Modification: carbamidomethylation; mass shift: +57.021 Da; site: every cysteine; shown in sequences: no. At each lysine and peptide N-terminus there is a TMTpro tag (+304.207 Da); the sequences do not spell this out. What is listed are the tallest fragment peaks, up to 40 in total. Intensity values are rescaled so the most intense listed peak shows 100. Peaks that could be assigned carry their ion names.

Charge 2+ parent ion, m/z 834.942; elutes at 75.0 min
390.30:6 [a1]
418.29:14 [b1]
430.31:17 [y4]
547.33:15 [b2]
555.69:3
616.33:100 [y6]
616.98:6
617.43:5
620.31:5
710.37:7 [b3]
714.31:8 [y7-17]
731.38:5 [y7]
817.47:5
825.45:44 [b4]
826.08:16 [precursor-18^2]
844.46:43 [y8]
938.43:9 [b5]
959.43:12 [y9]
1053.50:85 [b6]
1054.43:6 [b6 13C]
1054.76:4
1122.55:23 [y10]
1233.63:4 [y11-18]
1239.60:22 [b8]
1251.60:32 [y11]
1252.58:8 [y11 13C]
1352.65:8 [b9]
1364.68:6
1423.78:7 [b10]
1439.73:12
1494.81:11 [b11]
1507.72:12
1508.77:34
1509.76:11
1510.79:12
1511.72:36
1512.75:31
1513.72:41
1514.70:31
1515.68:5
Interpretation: LEYDLDGELAAR [99%]
Modified residues: only the fixed ones; Explained intensity: 66%; Cleavages seen: 10 of 11; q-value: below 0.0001; Protein: Anhydro-N-acetylmuramic acid kinase (anmK, A0A291QKE1); Residues: 203-214; Taxon: Streptomyces formicae

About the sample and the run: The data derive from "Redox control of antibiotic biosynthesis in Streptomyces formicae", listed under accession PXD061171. The sample originates from Streptomyces formicae. Experimental condition: material: whole-cell biomass; medium: SFM agar; time: 5 days growth. Proteins were proteolysed with trypsin. Data were collected with CID fragmentation on Orbitrap Eclipse. Fragments were measured at unit resolution, so match them within 0.5 m/z.